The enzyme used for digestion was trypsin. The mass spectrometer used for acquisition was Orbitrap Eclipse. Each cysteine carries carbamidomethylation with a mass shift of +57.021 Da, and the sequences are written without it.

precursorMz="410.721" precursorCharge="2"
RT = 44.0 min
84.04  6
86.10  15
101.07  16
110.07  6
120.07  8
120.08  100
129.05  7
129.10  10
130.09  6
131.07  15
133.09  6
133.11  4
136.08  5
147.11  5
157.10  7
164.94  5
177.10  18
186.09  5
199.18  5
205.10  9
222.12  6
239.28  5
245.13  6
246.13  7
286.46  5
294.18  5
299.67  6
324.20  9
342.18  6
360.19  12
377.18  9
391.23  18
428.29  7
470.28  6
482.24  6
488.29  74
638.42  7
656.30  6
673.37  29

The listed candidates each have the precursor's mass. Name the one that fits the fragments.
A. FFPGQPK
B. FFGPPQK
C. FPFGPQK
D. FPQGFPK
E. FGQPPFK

E, which is FGQPPFK.

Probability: 99%
Marked peaks: 84.04 is immonium Q-NH3; 101.07 is immonium Q; 120.08 is immonium F; 129.10 is y1-H2O; 130.09 is y1-NH3; 147.11 is y1; 177.10 is a2; 186.09 is int GQ; 205.10 is b2; 245.13 is int PF; 294.18 is y2; 342.18 is int PPF; 391.23 is y3; 470.28 is y4-H2O; 488.29 is y4; 673.37 is y6